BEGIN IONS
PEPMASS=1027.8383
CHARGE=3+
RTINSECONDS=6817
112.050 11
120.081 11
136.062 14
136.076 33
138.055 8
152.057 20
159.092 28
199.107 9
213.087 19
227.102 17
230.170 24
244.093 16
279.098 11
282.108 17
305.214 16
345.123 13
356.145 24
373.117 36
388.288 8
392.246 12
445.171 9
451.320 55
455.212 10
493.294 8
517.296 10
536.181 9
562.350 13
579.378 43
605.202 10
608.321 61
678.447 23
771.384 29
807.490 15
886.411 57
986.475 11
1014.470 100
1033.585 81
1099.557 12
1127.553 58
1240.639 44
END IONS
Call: [+304.2071]-STDYDQILPDC[+57.0215]YSWPEEVQK[+304.2071]
Est. probability: 0.99
Modified residues: a TMTpro tag on the N-terminus, carbamidomethylation on C11 and a TMTpro tag on K20 | Error: -0.1 ppm | Share of listed intensity explained: 85% | Bonds covered: 13 of 19 | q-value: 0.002 | Species: Homo sapiens | Observed mass: 3080.493 Da | Termini: one end was not made by the enzyme
Peak annotations:
mz,ion
136.08,imm(Y)
159.09,imm(W)
199.11,PE-CO internal
213.09,PD internal
227.10,PE internal
244.09,DQ internal
279.10,DY internal
305.21,tag ion
356.15,PEE internal
373.12,PDC[+57.0215] internal
392.25,b1
451.32,y1
455.21,PEEV internal
493.29,b2
517.30,y6^2
536.18,PDC[+57.0215]Y internal
562.35,y2-NH3
579.38,y2
608.32,b3
678.45,y3
771.38,b4
807.49,y4
886.41,b5
986.48,a6
1014.47,b6
1033.59,y6
1099.56,a7
1127.55,b7
1240.64,b8

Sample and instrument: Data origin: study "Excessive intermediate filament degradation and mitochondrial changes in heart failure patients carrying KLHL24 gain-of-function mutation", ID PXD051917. Organism(s): Homo sapiens. Proteins were subjected to digestion with trypsin. Measured on Orbitrap Exploris 480 (HCD).